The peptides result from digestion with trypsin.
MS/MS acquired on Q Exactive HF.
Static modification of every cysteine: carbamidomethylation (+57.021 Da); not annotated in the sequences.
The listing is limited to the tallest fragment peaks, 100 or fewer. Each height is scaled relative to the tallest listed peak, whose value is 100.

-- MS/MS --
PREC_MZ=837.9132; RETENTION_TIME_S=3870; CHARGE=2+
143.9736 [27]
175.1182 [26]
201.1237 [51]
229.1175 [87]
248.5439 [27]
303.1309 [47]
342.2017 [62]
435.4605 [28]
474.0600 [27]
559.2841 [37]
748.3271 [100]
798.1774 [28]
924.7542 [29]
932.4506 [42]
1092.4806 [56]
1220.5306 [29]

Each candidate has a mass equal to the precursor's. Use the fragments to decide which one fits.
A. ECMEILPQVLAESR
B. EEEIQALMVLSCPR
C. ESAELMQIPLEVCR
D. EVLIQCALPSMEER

The answer is D.

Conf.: high, 99%
What each peak is:
- y1, 175.1182
- a2, 201.1237
- b2, 229.1175
- b3, 342.2017
- y6, 748.3271
- y8, 932.4506
- y9, 1092.4806
- y10, 1220.5306